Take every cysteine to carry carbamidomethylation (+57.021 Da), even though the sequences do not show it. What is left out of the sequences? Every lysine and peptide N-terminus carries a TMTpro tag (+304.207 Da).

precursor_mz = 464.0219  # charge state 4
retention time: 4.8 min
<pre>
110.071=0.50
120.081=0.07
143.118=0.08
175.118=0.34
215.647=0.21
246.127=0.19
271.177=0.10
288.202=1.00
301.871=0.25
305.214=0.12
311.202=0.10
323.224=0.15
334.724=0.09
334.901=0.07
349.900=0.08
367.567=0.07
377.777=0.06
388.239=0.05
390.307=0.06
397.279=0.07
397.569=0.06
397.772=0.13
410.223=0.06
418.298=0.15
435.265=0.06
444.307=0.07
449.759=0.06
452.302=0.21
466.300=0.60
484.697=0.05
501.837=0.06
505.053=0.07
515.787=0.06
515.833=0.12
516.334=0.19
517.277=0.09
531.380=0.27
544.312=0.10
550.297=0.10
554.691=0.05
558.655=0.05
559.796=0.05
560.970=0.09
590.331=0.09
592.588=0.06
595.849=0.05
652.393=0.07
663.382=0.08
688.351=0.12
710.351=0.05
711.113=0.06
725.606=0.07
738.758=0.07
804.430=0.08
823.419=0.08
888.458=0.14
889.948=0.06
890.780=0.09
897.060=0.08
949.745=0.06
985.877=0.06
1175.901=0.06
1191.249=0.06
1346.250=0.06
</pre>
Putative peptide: KGHVCIFDIR
Confidence in the match: very strong, 99%
Alternative assignments: none in contention
PTMs: only the fixed ones
Chemical formula: C71[13C]14H139N19[15N]4O20S
Calculated monoisotopic mass: 1852.0639 Da
Precursor mass error: -2.9 ppm
Bonds covered: 7 of 9
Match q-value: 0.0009
Taxon: Homo sapiens
Neutral mass: 1852.058 Da
Labelled peaks: 175.118 y1 | 288.202 y2 | 550.297 y4 | 663.382 y5 | 823.419 y6 | 397.772 b2 2+ | 466.300 b3 2+ | 311.202 b3 3+ | 515.833 b4 2+ | 595.849 b5 2+ | 397.569 b5 3+ | 652.393 b6 2+ | 435.265 b6 3+ | 271.177 y2-NH3 | 110.071 immonium H | 120.081 immonium F | 305.214 intact tag

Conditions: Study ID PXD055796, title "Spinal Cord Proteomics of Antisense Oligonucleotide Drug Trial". Organism: Homo sapiens. Conditions of this sample: run type: fraction series; material: spinal cord tissue; extract: high-pH reversed-phase peptide fraction; fraction: 25. The proteins were cleaved with trypsin. Instrument = Orbitrap Astral; fragmentation = HCD.